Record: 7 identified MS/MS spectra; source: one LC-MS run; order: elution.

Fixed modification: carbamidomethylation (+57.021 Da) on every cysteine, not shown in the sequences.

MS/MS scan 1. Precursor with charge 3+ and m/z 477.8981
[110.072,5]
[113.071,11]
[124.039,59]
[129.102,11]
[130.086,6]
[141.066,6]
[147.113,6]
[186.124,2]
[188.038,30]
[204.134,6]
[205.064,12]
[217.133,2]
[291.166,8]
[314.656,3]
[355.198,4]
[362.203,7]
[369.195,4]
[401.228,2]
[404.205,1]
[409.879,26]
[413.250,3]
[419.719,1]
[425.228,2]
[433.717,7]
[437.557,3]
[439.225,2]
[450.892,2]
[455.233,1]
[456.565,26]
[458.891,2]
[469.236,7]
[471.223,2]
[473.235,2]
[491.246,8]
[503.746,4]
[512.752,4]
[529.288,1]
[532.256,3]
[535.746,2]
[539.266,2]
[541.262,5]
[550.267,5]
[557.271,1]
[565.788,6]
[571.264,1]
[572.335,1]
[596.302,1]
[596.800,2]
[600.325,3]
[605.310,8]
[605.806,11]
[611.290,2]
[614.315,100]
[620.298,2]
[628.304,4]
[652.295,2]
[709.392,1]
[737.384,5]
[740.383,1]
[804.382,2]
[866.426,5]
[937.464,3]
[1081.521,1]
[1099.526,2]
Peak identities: y(1) +K = 147.113; y(2) +G = 204.134; y(3) +S = 291.166; y(4) +A = 362.203; y(5) +E = 491.246; y(6) +H = 628.304; y(6)++ = 314.656; y(10)++ = 565.788; y(11)++ +P = 614.315; y(11)+++ = 409.879; y(12)+++ +M[Oxidation] = 458.891; b(2) +GM[Oxidation] = 205.064; b(7) = 804.382; b(8)++ +H = 471.223; b(9)++ +E = 535.746; b(10)++ +A = 571.264; y(1)-H2O = 129.102; y(1)-NH3 = 130.086; y(2)-H2O = 186.124; y(5)-H2O = 473.235; y(10)-NH3++ = 557.271; y(11)-H2O++ = 605.310; y(11)-NH3++ = 605.806; b(2)-CH4SO = 141.066; b(7)-CH4SO = 740.383; prec-CH4SO+++ = 456.565; PFR internal = 401.228; PFRQ internal = 529.288; PFRQA internal = 600.325; PFRQAH internal = 737.384; immonium H = 110.072
First choice: GM[Oxidation]PFRQAHEASGK
P(correct): 99%
Precursor error: -0.0 ppm | Backbone bonds with an ion: 9 of 12 | Order taken from the database: F4-A7

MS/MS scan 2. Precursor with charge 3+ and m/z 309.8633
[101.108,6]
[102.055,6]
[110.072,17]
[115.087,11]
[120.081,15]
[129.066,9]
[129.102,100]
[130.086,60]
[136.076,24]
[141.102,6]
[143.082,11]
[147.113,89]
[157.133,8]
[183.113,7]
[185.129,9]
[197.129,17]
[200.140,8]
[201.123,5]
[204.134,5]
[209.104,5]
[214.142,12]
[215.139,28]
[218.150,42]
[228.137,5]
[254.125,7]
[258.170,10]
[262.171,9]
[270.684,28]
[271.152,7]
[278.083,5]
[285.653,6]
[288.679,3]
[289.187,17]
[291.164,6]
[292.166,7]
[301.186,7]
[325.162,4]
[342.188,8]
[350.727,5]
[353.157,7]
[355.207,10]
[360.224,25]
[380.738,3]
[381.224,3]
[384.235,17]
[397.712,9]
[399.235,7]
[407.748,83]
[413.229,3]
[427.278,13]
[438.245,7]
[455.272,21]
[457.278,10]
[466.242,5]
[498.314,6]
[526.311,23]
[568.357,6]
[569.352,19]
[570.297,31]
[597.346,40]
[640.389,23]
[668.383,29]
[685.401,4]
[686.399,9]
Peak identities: y(1) +K = 147.113; y(2) +A = 218.150; y(3) +A = 289.187; y(4) +A = 360.224; y(7)++ +RAL = 350.727; y(8)++ +N = 407.748; b(2) +IN = 228.137; b(3) +R = 384.235; b(4) +A = 455.272; b(5) +L = 568.357; y(1)-H2O = 129.102; y(1)-NH3 = 130.086; y(2)-NH3 = 201.123; y(8)-NH3++ = 399.235; b(4)-NH3 = 438.245; a(2) = 200.140; a(4) = 427.278; NRA internal = 342.188; immonium K = 101.108
First choice: INRALAAAK
P(correct): 99%
Precursor error: +2.1 ppm | Backbone bonds with an ion: 8 of 8 | Order taken from the database: none

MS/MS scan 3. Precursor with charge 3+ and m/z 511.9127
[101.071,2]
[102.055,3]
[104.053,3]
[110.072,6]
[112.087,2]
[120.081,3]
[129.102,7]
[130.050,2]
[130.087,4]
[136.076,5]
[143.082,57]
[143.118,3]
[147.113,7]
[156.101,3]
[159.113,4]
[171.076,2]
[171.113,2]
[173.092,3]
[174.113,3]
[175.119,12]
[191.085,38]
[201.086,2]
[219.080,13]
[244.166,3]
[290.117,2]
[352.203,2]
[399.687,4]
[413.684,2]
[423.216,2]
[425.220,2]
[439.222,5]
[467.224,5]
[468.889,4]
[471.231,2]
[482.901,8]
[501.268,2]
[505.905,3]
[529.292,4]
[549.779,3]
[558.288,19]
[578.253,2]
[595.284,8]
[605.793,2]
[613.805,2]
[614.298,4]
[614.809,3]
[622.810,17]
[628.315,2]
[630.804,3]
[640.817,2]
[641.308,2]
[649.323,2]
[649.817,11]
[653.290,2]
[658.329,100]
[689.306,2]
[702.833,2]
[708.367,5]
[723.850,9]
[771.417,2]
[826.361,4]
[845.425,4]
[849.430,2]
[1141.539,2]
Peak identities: y(1) +R = 175.119; y(3) +YE = 467.224; y(4) +Q = 595.284; y(5) +L = 708.367; y(6) +H = 845.425; y(6)++ = 423.216; y(7)++ +R = 501.268; y(8)++ +N = 558.288; y(9)++ +E = 622.810; y(10)++ +A = 658.329; y(10)+++ = 439.222; y(11)++ +M = 723.850; y(11)+++ = 482.901; b(2) +SM = 219.080; b(3) +A = 290.117; b(6) +ENR = 689.306; b(7) +H = 826.361; b(7)++ = 413.684; y(4)-NH3 = 578.253; y(8)-NH3++ = 549.779; y(9)-H2O++ = 613.805; y(9)-NH3++ = 614.298; y(10)-H2O++ = 649.323; y(10)-NH3++ = 649.817; a(2) = 191.085; prec-H2O+++ = 505.905; AE-CO internal = 173.092; AE internal = 201.086; AENR internal = 471.231; immonium Q = 101.071; immonium E = 102.055; immonium M = 104.053; immonium H = 110.072; immonium R-NH3 = 112.087; immonium Y = 136.076
First choice: SMAENRHLQYER
P(correct): 99%
Precursor error: +0.6 ppm | Backbone bonds with an ion: 10 of 11 | Order taken from the database: Y10-E11

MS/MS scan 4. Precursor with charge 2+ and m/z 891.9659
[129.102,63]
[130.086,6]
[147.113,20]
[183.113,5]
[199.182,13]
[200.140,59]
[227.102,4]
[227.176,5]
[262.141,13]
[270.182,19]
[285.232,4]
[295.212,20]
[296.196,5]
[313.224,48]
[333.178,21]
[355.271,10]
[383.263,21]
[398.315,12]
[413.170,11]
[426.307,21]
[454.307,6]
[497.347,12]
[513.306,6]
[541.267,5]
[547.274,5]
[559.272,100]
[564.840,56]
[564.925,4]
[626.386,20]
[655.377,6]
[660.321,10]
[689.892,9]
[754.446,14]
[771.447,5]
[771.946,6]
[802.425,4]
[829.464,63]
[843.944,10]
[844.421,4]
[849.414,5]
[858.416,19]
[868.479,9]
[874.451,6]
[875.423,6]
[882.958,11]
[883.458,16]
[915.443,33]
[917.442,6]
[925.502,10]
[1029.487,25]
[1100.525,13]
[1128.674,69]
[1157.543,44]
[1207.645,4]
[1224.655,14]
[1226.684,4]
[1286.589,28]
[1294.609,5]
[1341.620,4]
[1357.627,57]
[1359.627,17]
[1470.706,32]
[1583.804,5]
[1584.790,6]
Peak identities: y(1) +K = 147.113; y(2) +D = 262.141; y(3) +A = 333.178; y(5) +PE = 559.272; y(6) +T = 660.321; y(8) +PT = 858.416; y(9) +G = 915.443; y(10) +N = 1029.487; y(11) +A = 1100.525; y(12) +G = 1157.543; y(13) +E = 1286.589; y(14) +A = 1357.627; y(15) +I = 1470.706; y(16) +I = 1583.804; b(2) +AK = 200.140; b(3) +I = 313.224; b(4) +I = 426.307; b(5) +A = 497.347; b(6) +E = 626.386; b(8) +GA = 754.446; b(9) +N = 868.479; b(10) +G = 925.502; b(13) +PTT = 1224.655; y(1)-H2O = 129.102; y(1)-NH3 = 130.086; y(5)-H2O = 541.267; b(2)-NH3 = 183.113; b(3)-H2O = 295.212; b(3)-NH3 = 296.196; b(13)-NH3 = 1207.645; a(3) = 285.232; a(4) = 398.315; prec-H2O++ = 882.958; prec-NH3++ = 883.458; II-CO internal = 199.182; PE internal = 227.102; II internal = 227.176; KII internal = 355.271; PEAD internal = 413.170
First choice: AKIIAEGANGPTTPEADK
P(correct): 99%
Precursor error: +0.7 ppm | Backbone bonds with an ion: 14 of 17 | Order taken from the database: A1-K2, P11-T12, P14-E15

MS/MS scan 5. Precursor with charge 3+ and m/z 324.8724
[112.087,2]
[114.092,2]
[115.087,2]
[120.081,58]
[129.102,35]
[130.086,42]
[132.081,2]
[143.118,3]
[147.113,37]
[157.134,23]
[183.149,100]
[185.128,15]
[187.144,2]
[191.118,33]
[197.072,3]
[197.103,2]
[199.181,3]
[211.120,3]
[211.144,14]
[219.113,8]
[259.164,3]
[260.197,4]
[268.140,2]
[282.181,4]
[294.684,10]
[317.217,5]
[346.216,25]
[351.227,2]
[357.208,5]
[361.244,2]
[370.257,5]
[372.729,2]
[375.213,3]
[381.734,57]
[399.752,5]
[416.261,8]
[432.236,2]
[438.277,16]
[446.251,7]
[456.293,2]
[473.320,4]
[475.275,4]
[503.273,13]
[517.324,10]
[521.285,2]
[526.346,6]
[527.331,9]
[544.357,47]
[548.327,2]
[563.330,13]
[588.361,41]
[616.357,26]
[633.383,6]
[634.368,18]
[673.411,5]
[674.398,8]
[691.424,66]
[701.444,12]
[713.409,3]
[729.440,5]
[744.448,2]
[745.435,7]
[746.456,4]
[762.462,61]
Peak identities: y(1) +K = 147.113; y(2) +I = 260.197; y(3) +G = 317.217; y(4) +R = 473.320; y(5) +A = 544.357; y(6) +F = 691.424; y(6)++ = 346.216; y(7) +A = 762.462; y(7)++ = 381.734; y(8)++ +I = 438.277; b(2) +PI = 211.144; b(3) +A = 282.181; b(7) = 713.409; b(7)++ = 357.208; y(1)-H2O = 129.102; y(1)-NH3 = 130.086; y(4)-NH3 = 456.293; y(5)-NH3 = 527.331; y(6)-NH3 = 674.398; y(7)-NH3 = 745.435; a(2) = 183.149; IA-CO internal = 157.134; IA internal = 185.128; AF-CO internal = 191.118; AF internal = 219.113; FAR internal = 375.213; FARG internal = 432.236; AFAR internal = 446.251; immonium R-NH3 = 112.087; immonium F = 120.081
First choice: PIAFARGIK
P(correct): 99%
Precursor error: +3.8 ppm | Backbone bonds with an ion: 8 of 8 | Order taken from the database: none

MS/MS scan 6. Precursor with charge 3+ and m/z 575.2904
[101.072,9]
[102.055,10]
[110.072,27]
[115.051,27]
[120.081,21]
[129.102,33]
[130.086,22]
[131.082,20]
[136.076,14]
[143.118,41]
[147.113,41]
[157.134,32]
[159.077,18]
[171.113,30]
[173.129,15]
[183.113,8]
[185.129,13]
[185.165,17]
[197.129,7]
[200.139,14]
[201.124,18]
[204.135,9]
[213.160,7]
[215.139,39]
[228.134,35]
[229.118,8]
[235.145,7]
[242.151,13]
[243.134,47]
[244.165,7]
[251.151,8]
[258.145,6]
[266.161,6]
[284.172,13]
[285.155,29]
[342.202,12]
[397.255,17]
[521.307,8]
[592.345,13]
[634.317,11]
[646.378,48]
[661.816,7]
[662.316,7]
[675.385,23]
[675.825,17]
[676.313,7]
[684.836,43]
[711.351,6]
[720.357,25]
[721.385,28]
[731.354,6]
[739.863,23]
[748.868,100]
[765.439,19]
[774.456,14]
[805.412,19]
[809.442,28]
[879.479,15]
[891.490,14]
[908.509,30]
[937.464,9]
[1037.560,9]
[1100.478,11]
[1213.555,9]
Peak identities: y(1) +K = 147.113; y(2) +H = 284.172; y(3) +L = 397.255; y(6) +PRD = 765.439; y(7) +N = 879.479; y(10)++ +DCL = 634.317; y(11)++ +T = 684.836; y(12)++ +A = 720.357; y(13)++ +G = 748.868; y(14)++ +L = 805.412; b(1) +[Carbamyl]-A = 115.051; b(2) +L = 228.134; b(3) +G = 285.155; y(1)-H2O = 129.102; y(1)-NH3 = 130.086; y(2)-H2O = 266.161; y(11)-H2O++ = 675.825; y(12)-H2O++ = 711.351; y(13)-H2O++ = 739.863; a(2) = 200.139; LG-CO internal = 143.118; LG internal = 171.113; DL-CO internal = 201.124; DL internal = 229.118; LGA internal = 242.151; LH internal = 251.151; immonium H = 110.072
First choice: [Carbamyl]-ALGATDCLNPRDLHK
P(correct): 99%
Precursor error: +1.3 ppm | Backbone bonds with an ion: 10 of 14 | Order taken from the database: D6-L8, P10-D12

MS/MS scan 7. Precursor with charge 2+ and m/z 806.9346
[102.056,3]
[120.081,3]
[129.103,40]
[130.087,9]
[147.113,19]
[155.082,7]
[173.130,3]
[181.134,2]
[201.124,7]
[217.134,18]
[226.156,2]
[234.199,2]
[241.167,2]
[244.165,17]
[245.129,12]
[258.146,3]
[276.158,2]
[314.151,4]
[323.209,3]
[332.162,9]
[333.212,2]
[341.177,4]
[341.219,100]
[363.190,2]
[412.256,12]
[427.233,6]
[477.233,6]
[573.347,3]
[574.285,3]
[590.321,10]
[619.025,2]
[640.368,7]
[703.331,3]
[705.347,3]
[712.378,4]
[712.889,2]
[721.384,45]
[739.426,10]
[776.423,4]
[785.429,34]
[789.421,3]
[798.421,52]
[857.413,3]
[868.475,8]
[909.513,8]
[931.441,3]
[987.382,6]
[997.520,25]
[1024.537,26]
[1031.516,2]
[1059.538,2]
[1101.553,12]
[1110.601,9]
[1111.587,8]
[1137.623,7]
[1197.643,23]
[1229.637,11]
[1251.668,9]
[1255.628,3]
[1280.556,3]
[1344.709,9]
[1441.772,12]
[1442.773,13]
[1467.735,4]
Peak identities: y(1) +K = 147.113; y(2) +P = 244.165; y(3) +P = 341.219; y(4) +A = 412.256; y(6) +EV = 640.368; y(7) +V = 739.426; y(8) +E = 868.475; y(9) +E = 997.520; y(10) +I = 1110.601; y(11) +S = 1197.643; y(12) +F = 1344.709; y(13) +P = 1441.772; y(13)++ = 721.384; y(1)-H2O = 129.103; y(1)-NH3 = 130.087; y(2)-H2O = 226.156; y(3)-H2O = 323.209; y(11)-H2O++ = 590.321; y(13)-H2O++ = 712.378; b(7)-NH3 = 857.413; b(11)-NH3 = 1255.628; a(2) = 241.167; prec-NH3++ = 798.421; SI-CO internal = 173.130; SI internal = 201.124; PF-CO internal = 217.134; PF internal = 245.129; PFS-H2O internal = 314.151; PFS internal = 332.162; FSIE internal = 477.233; PFSIE internal = 574.285; PFSIEE internal = 703.331; immonium E = 102.056; immonium F = 120.081; y(13) M+1 = 1442.773
First choice: [Carbamyl]-KPFSIEEVEVAPPK
P(correct): 98%
Precursor error: +2.4 ppm | Backbone bonds with an ion: 12 of 13 | Order taken from the database: E9-V10

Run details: The biological source of the sample is Homo sapiens. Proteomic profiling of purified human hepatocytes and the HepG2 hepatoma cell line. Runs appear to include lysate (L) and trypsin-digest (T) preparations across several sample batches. Sample details: method: Q Exactive, LC-MS/MS. The proteins underwent trypsin digestion. Acquired with HCD fragmentation.